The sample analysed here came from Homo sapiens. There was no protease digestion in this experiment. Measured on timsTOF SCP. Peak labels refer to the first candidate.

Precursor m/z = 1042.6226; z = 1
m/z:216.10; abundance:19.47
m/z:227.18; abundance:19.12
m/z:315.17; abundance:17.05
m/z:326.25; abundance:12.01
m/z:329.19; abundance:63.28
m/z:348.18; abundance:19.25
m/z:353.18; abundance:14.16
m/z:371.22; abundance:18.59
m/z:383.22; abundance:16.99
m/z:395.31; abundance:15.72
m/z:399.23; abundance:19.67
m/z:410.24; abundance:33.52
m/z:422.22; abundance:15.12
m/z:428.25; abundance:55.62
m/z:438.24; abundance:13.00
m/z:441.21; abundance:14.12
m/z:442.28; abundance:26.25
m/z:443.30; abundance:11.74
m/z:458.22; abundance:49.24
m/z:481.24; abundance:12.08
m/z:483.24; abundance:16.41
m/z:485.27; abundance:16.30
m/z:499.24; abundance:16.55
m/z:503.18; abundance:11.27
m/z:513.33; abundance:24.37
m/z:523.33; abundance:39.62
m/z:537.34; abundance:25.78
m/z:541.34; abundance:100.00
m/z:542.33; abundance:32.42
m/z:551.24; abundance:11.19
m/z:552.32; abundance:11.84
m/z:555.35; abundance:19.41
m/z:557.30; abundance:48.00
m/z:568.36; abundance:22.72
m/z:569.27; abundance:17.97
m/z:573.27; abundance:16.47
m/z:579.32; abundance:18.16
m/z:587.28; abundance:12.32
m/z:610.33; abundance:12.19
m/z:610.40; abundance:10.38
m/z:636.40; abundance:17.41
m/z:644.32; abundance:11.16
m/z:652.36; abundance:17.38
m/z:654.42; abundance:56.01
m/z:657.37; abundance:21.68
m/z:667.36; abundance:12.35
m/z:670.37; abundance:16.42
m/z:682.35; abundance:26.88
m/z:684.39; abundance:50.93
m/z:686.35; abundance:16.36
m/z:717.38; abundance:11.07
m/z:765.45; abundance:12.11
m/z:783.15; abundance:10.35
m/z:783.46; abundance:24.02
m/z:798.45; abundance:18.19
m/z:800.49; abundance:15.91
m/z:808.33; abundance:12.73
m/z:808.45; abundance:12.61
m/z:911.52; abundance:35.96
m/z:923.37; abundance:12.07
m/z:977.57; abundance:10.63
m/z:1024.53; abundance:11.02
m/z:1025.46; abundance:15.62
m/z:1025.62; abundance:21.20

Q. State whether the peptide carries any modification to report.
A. No, none.

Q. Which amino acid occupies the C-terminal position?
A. L/I = leucine or isoleucine.

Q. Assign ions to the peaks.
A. 717.38: y6; 227.18: b2; 326.25: b3; 541.34: b5; 654.42: b6; 783.46: b7; 911.52: b8; 485.27: y4-NH3; 798.45: y7-H2O; 523.33: b5-H2O; 636.40: b6-H2O; 765.45: b7-H2O; 513.33: a5; 315.17: int. VSQ; 329.19: int. SQL; 428.25: int. LVSQ

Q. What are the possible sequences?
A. ILVSQLEQL, 85% or LLVQSIELQ, 15%
The fragments do not clearly separate these candidates.

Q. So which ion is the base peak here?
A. m/z 541.34 represents b5, namely the first 5 residues (ILVSQ), charge 1+.

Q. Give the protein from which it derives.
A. Gamma-tubulin complex component 2 (TUBGCP2, Q9BSJ2), residues 305 to 313.